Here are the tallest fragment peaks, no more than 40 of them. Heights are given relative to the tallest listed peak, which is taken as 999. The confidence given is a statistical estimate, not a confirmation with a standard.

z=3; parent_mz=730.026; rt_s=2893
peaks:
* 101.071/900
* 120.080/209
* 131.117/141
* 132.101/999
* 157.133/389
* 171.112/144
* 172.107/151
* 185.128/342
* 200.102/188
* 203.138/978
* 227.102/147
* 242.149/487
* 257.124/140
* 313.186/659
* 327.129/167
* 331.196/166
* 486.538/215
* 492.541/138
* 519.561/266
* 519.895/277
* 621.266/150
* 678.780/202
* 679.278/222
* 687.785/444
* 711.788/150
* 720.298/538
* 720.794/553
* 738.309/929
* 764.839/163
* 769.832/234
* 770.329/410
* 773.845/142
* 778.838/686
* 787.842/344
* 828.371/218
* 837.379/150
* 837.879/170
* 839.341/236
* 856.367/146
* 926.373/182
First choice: QQNSHGGFSSTQDTVVALQAL [0.90]
PTMs: none
Intensity explained: 71%
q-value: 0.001
Protein: Pregnancy zone protein (Pzp, Q61838)
Protein positions: 1259-1279
Organism: Mus musculus
Observed mass: 2187.056 Da
Peaks accounted for:
ion	m/z
a_1	101.071
imm(F)	120.080
y_1	132.101
internal VA	171.112
internal QA-CO	172.107
y_2-H2O	185.128
internal QA	200.102
y_2	203.138
internal LQ	242.149
b_2	257.124
y_3-H2O	313.186
y_3	331.196
b_12-H2O^2+	621.266
b_13-H2O^2+	678.780
b_13-NH3^2+	679.278
b_13^2+	687.785
b_14^2+	738.309
b_15-H2O^2+	778.838
b_15^2+	787.842
b_16-H2O^2+	828.371
b_16^2+	837.379
b_16^2+ 13C	837.879
b_8-NH3	839.341
b_8	856.367
b_9-NH3	926.373

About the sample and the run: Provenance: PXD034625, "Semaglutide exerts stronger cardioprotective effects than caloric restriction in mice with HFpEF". The material is from Mus musculus. Experimental condition: material: blood plasma. Cleavage enzyme: trypsin. The data were collected using HCD fragmentation.